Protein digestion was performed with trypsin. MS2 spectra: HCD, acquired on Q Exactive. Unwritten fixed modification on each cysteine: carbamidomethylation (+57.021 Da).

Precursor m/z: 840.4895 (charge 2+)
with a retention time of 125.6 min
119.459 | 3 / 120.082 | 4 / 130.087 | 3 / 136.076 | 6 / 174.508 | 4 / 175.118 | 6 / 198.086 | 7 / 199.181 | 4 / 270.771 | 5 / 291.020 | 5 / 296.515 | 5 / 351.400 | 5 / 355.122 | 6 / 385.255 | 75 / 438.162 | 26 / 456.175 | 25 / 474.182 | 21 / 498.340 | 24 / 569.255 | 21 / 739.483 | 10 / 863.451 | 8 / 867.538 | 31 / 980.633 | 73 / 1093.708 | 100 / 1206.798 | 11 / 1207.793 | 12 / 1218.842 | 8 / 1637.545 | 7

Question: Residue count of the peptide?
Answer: A total of 14 residues.

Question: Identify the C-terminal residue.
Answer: Arginine, i.e. R.

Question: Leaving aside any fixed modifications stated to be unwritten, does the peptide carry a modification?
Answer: No.

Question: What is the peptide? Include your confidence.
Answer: EENTIILQQLLPLR - 99%

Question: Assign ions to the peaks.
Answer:
- y1, 175.12
- b3-H2O, 355.12
- y3, 385.26
- b4-H2O, 456.18
- b4, 474.18
- y4, 498.34
- b5-H2O, 569.26
- y6, 739.48
- y7, 867.54
- y8, 980.63
- y9, 1093.71
- y10, 1206.80
- y10 iso1, 1207.79